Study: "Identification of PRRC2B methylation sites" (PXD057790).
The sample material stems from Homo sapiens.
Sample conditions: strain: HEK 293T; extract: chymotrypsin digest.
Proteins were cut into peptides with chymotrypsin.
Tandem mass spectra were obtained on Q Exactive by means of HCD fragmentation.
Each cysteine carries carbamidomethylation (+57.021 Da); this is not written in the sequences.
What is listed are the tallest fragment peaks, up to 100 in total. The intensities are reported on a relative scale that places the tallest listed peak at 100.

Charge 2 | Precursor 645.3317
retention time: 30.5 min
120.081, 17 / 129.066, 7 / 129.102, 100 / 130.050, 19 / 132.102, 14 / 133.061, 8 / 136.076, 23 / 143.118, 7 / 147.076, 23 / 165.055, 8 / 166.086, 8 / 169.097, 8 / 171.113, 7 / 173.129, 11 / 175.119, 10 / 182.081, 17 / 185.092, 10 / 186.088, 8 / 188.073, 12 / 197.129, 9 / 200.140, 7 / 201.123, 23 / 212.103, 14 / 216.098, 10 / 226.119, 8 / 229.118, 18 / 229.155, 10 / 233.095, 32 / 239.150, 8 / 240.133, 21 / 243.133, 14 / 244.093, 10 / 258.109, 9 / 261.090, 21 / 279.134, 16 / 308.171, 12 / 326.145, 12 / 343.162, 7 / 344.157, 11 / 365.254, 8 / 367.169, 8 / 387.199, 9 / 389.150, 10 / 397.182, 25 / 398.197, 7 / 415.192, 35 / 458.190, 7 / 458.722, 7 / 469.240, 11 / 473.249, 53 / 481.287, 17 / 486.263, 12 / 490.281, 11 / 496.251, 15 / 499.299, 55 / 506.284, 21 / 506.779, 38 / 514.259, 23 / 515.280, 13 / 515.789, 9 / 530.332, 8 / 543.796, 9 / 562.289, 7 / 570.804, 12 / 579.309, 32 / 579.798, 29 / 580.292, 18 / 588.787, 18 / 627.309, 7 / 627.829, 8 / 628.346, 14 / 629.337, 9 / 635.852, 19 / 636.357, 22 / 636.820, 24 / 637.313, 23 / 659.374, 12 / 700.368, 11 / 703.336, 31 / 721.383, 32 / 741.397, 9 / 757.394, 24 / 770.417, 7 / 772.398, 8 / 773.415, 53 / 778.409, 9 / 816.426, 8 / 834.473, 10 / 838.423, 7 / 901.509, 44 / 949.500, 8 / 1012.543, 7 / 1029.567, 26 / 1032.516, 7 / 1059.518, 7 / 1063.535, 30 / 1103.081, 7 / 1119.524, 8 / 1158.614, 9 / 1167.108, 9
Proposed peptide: MEQKNERLEL (confidence 0.99)
Elemental formula: C53H92N16O19S | Precursor error: +3.3 ppm | Explained intensity: 22% | Backbone bonds with an ion: 8 of 9 | From protein: Eukaryotic translation initiation factor 3 subunit B (EIF3B, P55884) | Location: 769-778 | Organism: Homo sapiens | Measured neutral mass: 1288.649 Da
Explained peaks: 773.415: y6, 901.509: y7, 506.779: y8-NH3^2, 233.095: a2, 1029.567: y8, 636.820: p-NH3^2, 506.284: y8-H2O^2, 261.090: b2, 243.133: y2-H2O, 132.102: y1, 659.374: y5, 570.804: y9-H2O^2, 389.150: b3, 1158.614: y9, 530.332: y4, 458.722: b7^2, 1012.543: y8-NH3